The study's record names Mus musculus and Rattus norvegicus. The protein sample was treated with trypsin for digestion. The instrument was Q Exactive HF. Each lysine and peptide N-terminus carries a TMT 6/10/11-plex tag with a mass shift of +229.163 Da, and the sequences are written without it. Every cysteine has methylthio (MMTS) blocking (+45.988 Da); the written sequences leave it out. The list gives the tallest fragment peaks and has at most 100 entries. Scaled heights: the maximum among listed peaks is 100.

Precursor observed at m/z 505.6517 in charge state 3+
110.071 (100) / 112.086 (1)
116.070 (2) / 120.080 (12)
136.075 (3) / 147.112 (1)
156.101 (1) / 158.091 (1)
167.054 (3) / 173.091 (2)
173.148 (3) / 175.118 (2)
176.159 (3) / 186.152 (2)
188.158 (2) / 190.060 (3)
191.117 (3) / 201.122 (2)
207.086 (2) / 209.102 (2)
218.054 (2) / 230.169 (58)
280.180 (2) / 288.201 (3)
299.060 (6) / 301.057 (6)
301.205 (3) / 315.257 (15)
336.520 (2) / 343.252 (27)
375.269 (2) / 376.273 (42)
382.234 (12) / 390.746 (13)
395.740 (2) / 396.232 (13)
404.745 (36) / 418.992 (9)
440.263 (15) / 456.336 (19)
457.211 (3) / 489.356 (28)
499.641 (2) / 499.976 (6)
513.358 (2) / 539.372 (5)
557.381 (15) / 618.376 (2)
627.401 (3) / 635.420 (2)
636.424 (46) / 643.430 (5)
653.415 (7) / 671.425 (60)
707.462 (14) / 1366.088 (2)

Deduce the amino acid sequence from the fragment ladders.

The precursor ion (m/z 505.6517, charge 3+) has a neutral mass of 1513.933 Da.

y series (read from the C-terminus; start 19.018, water plus a proton):
y1 376.273: +357.255 = K(+229.16)
y2 489.356: +113.083 = L/I
y3 636.424: +147.068 = F
y4 707.462: +71.038 = A
How far from the last y ion to MH+? 807.48 = residues left unassigned

b ladder, starting at 1.007 for a proton, read from the N-terminus:
b1 343.252: +342.245 = L/I with the terminal +229.16
b2 456.336: +113.084 = L/I
b3 557.381: +101.045 = T
b4 671.425: +114.044 = N

Joining the ladders at b 671.425 and y 707.462: 137.06 = H

matched_peptide = LLTNHAFIK; calculated_mass = 1513.939 Da. These steps cannot tell L from I.

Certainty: confident
Matched peaks:
- 110.071: imm. H
- 120.080: imm. F
- 209.102: int(HA)
- 230.169: whole tag
- 315.257: a1
- 343.252: b1
- 376.273: y1
- 395.740: b5-H2O++
- 396.232: b5-NH3++
- 404.745: b5++
- 440.263: b6++
- 456.336: b2
- 489.356: y2
- 499.641: prec-H2O+++
- 499.976: prec-NH3+++
- 539.372: b3-H2O
- 557.381: b3
- 636.424: y3
- 643.430: a4
- 653.415: b4-H2O
- 671.425: b4
- 707.462: y4